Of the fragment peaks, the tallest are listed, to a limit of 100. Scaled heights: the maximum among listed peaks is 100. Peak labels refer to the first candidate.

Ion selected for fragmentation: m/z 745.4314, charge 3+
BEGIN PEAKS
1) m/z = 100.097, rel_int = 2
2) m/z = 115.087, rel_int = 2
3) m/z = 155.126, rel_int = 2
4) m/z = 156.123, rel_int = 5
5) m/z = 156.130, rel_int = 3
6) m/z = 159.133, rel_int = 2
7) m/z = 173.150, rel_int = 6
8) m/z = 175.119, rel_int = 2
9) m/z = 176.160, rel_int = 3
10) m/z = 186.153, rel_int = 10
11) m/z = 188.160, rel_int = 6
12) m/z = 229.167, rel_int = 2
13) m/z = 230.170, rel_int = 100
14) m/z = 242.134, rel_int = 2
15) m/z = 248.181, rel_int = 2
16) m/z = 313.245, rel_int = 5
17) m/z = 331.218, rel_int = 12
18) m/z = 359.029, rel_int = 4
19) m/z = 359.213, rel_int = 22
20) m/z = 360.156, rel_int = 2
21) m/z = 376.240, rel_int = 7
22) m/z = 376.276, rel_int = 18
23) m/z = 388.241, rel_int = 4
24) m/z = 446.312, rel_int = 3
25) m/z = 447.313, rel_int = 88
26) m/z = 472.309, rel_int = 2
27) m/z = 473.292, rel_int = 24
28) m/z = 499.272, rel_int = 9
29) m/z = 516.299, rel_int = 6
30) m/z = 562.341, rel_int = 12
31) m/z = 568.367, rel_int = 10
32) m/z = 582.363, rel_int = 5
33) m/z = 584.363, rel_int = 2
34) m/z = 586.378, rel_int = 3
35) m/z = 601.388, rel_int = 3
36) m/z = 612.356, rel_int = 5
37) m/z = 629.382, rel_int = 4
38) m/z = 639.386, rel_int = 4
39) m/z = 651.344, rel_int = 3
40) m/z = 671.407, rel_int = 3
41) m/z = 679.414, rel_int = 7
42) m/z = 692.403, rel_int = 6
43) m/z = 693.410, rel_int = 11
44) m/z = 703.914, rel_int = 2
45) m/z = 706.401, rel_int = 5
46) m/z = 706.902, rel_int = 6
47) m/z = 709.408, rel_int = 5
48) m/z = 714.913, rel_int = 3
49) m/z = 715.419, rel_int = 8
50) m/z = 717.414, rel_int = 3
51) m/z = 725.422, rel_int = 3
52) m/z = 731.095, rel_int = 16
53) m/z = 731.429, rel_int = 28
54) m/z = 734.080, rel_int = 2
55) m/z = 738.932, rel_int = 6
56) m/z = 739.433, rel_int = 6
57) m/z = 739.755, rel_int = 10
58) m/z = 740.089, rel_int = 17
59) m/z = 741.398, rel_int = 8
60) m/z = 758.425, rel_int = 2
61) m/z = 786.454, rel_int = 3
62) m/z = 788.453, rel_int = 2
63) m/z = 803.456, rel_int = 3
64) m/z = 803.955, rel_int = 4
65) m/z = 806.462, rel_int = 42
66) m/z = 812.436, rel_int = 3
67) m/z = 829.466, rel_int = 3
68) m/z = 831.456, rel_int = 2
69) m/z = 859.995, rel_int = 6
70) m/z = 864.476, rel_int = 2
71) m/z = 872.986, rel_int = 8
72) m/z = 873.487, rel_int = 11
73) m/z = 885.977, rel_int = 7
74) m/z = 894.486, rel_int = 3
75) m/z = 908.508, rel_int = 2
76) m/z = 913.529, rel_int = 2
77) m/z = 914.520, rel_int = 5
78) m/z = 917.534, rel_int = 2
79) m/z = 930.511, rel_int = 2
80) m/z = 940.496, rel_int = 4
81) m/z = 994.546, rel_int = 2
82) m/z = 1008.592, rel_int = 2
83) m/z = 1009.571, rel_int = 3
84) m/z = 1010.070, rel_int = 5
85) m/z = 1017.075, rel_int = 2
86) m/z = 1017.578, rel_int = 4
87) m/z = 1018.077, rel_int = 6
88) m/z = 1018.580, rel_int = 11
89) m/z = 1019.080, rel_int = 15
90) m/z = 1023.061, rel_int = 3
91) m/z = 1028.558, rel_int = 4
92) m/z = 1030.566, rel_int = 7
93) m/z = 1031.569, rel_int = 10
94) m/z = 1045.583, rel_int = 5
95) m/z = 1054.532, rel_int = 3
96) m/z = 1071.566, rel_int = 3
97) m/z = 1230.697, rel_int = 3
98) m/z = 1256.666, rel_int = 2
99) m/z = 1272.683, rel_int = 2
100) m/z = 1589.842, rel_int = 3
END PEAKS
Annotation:
* 230.170 = tag ion
* 331.218 = a1+
* 359.213 = b1+
* 360.156 = int. PFD
* 376.276 = y1+
* 447.313 = y2+
* 472.309 = int. NK[TMT6plex]
* 499.272 = b2-NH3+
* 516.299 = b2+
* 562.341 = y3+
* 582.363 = y6++
* 601.388 = a3+
* 612.356 = b3-NH3+
* 629.382 = b3+
* 639.386 = y7++
* 671.407 = int. AQNK[TMT6plex]
* 706.401 = b8-NH3++
* 706.902 = b8-NH3++ isotope
* 709.408 = y4+
* 714.913 = b8++
* 717.414 = int. K[TMT6plex]PFD
* 738.932 = y9++
* 739.433 = prec-H2O+++
* 739.755 = prec-NH3+++
* 740.089 = prec-NH3+++ isotope
* 741.398 = b4-NH3+
* 758.425 = b4+
* 788.453 = y5-H2O+
* 803.456 = y10++
* 803.955 = y10++ isotope
* 806.462 = y5+
* 812.436 = b5-NH3+
* 829.466 = b5+
* 859.995 = y11++
* 885.977 = b11-NH3++
* 894.486 = b11++
* 940.496 = b6-NH3+
* 1054.532 = b7-NH3+
* 1071.566 = b7+
Top candidate: [TMT6plex]-ER[Deamidated]IEAQNK[TMT6plex]PFDAK[TMT6plex]
Chance of being right: 0.90
Next best: -
Monoisotopic mass: 2233.2675 Da; Error: +2.2 ppm; Bond coverage: 12 of 12; Order not shown by the fragments: none

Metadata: Sample species: Mus musculus. Sample details: strain: C57BL/6 background; material: tibialis anterior muscle; health: mixed: healthy and Duchenne muscular dystrophy models; time: 80 weeks of age; multiplexed genotypes: wild type, mdx, mdx52 (3 mice each); fraction: IEF fraction 58. The protein sample was treated with trypsin for digestion. MS instrument: Q Exactive | fragmentation: HCD.